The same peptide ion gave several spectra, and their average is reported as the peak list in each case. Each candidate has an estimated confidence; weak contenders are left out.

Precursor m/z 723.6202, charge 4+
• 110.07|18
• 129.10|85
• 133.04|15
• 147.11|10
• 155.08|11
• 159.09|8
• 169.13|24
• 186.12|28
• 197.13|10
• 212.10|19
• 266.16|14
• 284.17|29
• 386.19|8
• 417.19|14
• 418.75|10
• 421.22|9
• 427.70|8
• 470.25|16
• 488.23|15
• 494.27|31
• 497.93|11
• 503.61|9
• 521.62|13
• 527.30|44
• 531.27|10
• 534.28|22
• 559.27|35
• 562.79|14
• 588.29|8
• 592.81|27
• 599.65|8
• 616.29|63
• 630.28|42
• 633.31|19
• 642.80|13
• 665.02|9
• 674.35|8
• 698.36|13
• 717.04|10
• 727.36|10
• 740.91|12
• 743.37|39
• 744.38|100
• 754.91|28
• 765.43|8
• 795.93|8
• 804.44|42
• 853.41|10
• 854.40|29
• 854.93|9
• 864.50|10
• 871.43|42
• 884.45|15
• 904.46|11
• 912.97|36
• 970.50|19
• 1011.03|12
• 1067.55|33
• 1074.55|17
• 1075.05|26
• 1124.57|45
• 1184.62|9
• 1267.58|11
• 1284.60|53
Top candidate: RMEAAGKPTNKPNLVC[+57.0215]GPVQIC[+57.0215]WHK
Assignment confidence: confident
Molecular formula: C125H203N39O34S3
Theoretical neutral mass: 2890.4517 Da
Share of listed intensity explained: 83%
Backbone bonds with an ion: 19 of 24
Order not fixed by the main ion series: R1-E3, T9-K11, P12-N13
Peak assignments:
744.38: b_7
129.10: y_1-H2O
616.29: b_6
1284.60: y_10
1124.57: y_9
630.28: y_4
871.43: y_6
804.44: b_15^2
743.37: y_5
912.97: b_17^2
559.27: b_5
1067.55: y_8
284.17: y_2
186.12: int(GK)
754.91: b_14^2
592.81: b_11^2
1075.05: b_20^2
169.13: int(PV-CO)
534.28: y_8^2
212.10: int(PN)
970.50: y_7
110.07: imm(H)
1074.55: y_18^2
470.25: y_3
488.23: b_4
133.04: imm(C(cam))
884.45: b_16^2
562.79: y_9^2
266.16: y_2-H2O
417.19: b_3
698.36: b_13^2
642.80: y_10^2
1011.03: b_19^2
1267.58: y_10-NH3
155.08: int(GP)
904.46: b_17-NH3^2
147.11: y_1
727.36: b_7-NH3
531.27: a_5
717.04: b_20^3
197.13: int(PV)
1184.62: b_11
421.22: b_8^2
503.61: b_14^3
159.09: imm(W)
674.35: b_19^3
588.29: a_6
427.70: y_6-NH3^2
795.93: b_15-NH3^2

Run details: Organism(s): Escherichia coli. The method of fragmentation was HCD.